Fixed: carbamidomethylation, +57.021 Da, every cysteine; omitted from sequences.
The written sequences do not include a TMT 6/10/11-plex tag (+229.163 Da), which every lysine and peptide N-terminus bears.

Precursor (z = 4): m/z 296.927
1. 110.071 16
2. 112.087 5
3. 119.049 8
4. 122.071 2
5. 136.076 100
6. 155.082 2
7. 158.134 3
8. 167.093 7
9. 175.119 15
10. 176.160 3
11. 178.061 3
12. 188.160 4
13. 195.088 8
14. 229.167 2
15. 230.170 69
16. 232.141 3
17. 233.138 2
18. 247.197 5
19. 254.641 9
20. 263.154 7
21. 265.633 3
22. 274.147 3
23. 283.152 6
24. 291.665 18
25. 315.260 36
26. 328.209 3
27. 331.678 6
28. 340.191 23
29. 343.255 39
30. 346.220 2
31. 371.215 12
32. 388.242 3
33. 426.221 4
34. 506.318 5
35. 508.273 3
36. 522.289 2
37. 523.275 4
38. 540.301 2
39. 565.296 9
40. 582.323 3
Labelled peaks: y(1) +R (175.12); y(3) +GR (388.24); y(4)(2+) +H (263.15); y(5) +G (582.32); y(5)(2+) (291.67); y(6)(2+) +P (340.19); b(1) +I (343.26); b(2) +Y (506.32); y(3)-NH3 (371.22); y(4)-NH3 (508.27); y(4)-NH3(2+) (254.64); y(5)-NH3 (565.30); y(5)-NH3(2+) (283.15); y(6)-NH3(2+) (331.68); a(1) (315.26); int. PG (155.08); int. GH-CO (167.09); int. GH (195.09); immonium H (110.07); immonium R-NH3 (112.09); immonium Y (136.08); intact tag (230.17)
Leading candidate: IYPGHGRR (high)
Mods: only the fixed ones; Molecular formula: C50[13C]4H86N17[15N]O12; Theoretical neutral mass: 1183.6777 Da; Intensity explained: 87%; Bond coverage: 6 of 7; Protein: Large ribosomal subunit protein eL24 (Rpl24, Q8BP67); Position in protein: 13-20; Species: Mus musculus; Measured neutral mass: 1183.679 Da; Stretches of unproven order: G6-R7

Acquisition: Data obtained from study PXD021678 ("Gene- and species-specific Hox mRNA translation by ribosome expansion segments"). The biological source of the sample is Mus musculus. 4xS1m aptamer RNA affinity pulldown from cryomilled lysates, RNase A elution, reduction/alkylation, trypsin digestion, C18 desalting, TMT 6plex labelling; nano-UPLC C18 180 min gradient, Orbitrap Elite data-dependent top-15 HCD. Conditions of this sample: strain: C3H/10T1/2; material: cell lysate; extract: 4xS1m aptamer RNA pulldown, RNase A eluate. Proteins were cut into peptides with trypsin. Acquisition: HCD on LTQ Orbitrap Elite.